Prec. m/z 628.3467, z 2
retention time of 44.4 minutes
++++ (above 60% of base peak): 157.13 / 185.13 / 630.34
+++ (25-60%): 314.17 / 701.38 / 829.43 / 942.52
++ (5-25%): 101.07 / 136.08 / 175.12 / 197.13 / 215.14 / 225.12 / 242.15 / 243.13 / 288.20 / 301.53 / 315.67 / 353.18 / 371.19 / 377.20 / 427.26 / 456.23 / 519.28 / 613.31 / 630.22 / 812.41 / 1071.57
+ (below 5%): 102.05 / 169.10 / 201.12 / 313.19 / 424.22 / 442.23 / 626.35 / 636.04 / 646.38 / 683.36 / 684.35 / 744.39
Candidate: ALELQAPGVMAR
Chance of being right: 99%
Also possible: n/a
Mods: none; Calculated mass: 1254.6754 Da; Intensity explained: 89%; Backbone bonds with an ion: 7 of 11; Protein: ATP synthase subunit alpha (atpA, A0ABY6IC07); Position in protein: 132-143; Residues whose order the peaks leave open: A1-L2, P7-V9, M10-A11
Peak identities: 101.07 = Imm-Q, 102.05 = Imm-E, 157.13 = a2, 169.10 = internal AP, 175.12 = y1, 185.13 = b2, 215.14 = internal LE-CO, 225.12 = internal LE-H2O, 242.15 = internal LQ, 243.13 = internal LE, 313.19 = internal LQA, 314.17 = b3, 315.67 = y6++, 353.18 = internal ELQ-H2O, 371.19 = internal ELQ, 377.20 = y3, 427.26 = b4, 442.23 = internal ELQA, 456.23 = internal PGVMA, 613.31 = y6-NH3, 626.35 = b6, 630.34 = y6, 684.35 = y7-NH3, 701.38 = y7, 812.41 = y8-NH3, 829.43 = y8, 942.52 = y9, 1071.57 = y10

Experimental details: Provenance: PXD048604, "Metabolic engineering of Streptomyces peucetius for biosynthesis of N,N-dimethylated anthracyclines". The sample under study is from Streptomyces peucetius subsp. caesius. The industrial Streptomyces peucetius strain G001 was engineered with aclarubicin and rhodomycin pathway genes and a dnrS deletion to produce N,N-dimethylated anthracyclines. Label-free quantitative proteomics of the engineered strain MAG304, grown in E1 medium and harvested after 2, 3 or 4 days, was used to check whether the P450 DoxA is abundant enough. The proteins underwent trypsin digestion. The instrument in this experiment was Q Exactive HF; ions were fragmented by HCD.